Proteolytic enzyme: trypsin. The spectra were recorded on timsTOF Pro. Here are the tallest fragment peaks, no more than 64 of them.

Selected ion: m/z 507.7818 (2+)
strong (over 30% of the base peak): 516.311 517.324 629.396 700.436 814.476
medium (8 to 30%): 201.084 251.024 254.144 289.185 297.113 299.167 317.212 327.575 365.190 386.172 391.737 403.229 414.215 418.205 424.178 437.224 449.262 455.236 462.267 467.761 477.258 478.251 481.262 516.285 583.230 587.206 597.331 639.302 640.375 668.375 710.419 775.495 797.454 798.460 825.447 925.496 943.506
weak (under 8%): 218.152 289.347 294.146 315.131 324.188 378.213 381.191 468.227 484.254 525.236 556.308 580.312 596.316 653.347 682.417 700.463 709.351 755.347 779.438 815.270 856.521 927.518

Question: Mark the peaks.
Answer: [(201.084, "b2"), (218.152, "y2"), (289.185, "y3"), (315.131, "b3"), (386.172, "b4"), (403.229, "y4"), (516.311, "y5"), (629.396, "y6"), (700.436, "y7"), (709.351, "b7-NH3"), (797.454, "y8-NH3"), (814.476, "y8"), (925.496, "y9-H2O"), (943.506, "y9")]

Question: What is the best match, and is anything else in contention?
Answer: AENAIINAAK
P(correct): 0.99

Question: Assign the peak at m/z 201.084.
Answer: The peak at m/z 201.084 is assigned to b2, which represents the first 2 residues (AE), charge 1+.

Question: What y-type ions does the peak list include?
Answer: y2, y3, y4, y5, y6, y7, y8 and y9.

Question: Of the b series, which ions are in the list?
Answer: b2, b3 and b4.

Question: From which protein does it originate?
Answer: Threonine--tRNA ligase (thrS, A5FP01), residues 442 to 451.